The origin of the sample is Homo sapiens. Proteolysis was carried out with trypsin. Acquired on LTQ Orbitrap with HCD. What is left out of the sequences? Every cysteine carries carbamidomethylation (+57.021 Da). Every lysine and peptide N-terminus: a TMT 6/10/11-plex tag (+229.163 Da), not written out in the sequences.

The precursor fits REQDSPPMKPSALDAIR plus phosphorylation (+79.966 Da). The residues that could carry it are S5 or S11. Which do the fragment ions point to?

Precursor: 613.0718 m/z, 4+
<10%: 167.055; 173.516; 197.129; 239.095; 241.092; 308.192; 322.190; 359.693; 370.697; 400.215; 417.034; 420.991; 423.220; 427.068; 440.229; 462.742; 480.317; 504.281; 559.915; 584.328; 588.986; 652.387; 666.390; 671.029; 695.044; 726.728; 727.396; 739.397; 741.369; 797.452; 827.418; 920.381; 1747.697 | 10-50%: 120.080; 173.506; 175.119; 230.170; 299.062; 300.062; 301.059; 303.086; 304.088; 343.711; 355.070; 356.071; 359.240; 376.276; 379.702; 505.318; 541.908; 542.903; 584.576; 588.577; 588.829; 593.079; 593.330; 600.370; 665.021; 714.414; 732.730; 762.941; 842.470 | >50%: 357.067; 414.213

S5, not S11, is consistent with y11^2 at 714.414, y12^2 at 762.941 and y8 at 842.470. It is on S5, making the peptide REQDS(ph)PPMKPSALDAIR.

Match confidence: 99%
Marked peaks:
175.119	y1
359.240	y3
842.470	y8
600.370	y9^2
714.414	y11^2
762.941	y12^2
322.190	b3^2
379.702	b4^2
797.452	y13-H3PO4^2
741.369	b4-NH3
370.697	b4-H2O^2
827.418	b5-H3PO4
414.213	b5-H3PO4^2
462.742	b6-H3PO4^2
588.577	precursor-H3PO4^4
230.170	whole tag
588.829	precursor-H3PO4^4 M+1